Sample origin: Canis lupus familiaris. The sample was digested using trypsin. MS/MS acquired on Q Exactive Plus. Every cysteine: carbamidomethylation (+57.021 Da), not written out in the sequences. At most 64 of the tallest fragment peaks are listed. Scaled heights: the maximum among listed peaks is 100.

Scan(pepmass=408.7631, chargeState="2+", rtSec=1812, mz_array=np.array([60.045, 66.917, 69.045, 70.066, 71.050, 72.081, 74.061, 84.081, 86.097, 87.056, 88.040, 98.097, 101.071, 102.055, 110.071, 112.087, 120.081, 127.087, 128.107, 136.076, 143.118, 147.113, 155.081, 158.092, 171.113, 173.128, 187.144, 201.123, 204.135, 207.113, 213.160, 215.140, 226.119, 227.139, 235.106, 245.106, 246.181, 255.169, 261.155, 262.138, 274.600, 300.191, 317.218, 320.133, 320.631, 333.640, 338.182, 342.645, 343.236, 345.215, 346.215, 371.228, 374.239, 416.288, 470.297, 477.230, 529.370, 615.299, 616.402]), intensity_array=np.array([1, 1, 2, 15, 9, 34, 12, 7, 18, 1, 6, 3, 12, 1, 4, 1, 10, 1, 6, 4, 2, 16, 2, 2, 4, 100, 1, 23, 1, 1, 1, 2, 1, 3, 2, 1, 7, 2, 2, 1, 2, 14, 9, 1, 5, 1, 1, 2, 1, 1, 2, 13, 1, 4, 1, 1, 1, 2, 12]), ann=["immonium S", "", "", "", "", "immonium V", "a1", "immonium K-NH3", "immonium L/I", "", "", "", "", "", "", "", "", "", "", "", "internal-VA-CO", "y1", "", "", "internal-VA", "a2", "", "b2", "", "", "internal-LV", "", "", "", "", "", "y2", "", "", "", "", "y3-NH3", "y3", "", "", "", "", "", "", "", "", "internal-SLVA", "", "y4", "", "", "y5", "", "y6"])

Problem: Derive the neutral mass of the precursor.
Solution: That works out to 815.512 Da: (m/z − 1.00728) × 2.

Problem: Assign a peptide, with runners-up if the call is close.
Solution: TVSLVAVK, probability 0.99

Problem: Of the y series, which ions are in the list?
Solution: y1, y2, y3, y4, y5 and y6.